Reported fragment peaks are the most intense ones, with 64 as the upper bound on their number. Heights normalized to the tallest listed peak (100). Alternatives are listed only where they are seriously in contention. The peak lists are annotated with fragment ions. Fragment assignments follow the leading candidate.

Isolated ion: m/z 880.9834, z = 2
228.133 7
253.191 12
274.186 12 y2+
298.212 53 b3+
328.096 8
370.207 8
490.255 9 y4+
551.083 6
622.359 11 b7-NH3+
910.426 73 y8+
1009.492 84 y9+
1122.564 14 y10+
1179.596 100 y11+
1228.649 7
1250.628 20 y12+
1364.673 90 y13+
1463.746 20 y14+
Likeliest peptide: IALVNAGIVGM(+31.99)TVSEVR
ID confidence: probable
Mods: dioxidation on M11
Monoisotopic mass: 1759.9502 Da
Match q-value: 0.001
Protein: Nitrogen regulatory protein P-II (L3556_02485, A0ABT6EWC9)
Residues the ladder does not order: I1-L3, G10-V13, S14-E15, V16-R17

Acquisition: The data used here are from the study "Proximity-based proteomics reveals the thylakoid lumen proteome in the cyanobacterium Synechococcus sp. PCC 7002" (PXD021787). The study covers Synechococcus sp. and Picosynechococcus sp. PCC 7002. Digestion protease: trypsin. Note that the instrument was Q Exactive HF-X. These are deconvoluted peaks, so an ion of higher charge, the precursor included, can appear at its 1+ m/z.